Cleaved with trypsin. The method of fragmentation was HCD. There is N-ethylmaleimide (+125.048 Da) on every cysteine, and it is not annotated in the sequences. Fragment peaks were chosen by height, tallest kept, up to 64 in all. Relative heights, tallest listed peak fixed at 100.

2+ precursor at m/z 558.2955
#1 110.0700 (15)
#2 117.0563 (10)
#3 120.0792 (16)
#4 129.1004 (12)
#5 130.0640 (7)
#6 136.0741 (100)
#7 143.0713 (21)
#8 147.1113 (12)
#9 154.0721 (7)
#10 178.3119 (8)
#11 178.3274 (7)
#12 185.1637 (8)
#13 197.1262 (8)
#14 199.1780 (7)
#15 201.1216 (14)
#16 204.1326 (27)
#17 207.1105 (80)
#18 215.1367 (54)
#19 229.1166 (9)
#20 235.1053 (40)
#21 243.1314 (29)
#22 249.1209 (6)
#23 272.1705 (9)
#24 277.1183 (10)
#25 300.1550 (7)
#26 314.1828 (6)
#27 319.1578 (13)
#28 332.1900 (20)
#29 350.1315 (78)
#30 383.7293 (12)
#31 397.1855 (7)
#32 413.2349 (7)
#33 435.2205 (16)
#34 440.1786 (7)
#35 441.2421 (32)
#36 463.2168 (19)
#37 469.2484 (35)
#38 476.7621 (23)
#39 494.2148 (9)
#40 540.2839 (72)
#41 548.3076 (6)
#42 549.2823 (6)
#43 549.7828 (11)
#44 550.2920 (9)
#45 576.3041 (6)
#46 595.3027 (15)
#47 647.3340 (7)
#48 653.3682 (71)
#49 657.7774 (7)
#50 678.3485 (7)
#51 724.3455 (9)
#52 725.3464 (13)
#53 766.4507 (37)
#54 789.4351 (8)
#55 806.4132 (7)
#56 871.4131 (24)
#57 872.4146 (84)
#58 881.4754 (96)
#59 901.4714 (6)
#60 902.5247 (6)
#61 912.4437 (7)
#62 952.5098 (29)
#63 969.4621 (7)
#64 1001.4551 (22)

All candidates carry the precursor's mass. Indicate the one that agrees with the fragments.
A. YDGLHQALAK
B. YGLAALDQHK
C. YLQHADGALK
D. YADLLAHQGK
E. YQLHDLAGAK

Final answer: D, YADLLAHQGK. Number of matched b and y ions: 4 for A, 4 for B, 4 for C, 18 for D and 4 for E.

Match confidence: 99%
Fragment assignments:
y1: 147.1113
y2: 204.1326
y3: 332.1900
y4: 469.2484
y5: 540.2839
y6: 653.3682
y7: 766.4507
y7^2: 383.7293
y8: 881.4754
y8^2: 441.2421
y9: 952.5098
y9^2: 476.7621
b2: 235.1053
b3: 350.1315
b4: 463.2168
b6: 647.3340
b8: 912.4437
b9: 969.4621
y1-H2O: 129.1004
a2: 207.1105
a4: 435.2205
prec-H2O^2: 549.2823
prec-NH3^2: 549.7828
internal DL-CO: 201.1216
internal DL: 229.1166
internal ADL: 300.1550
internal ADLL: 413.2349
imm H: 110.0700
imm Y: 136.0741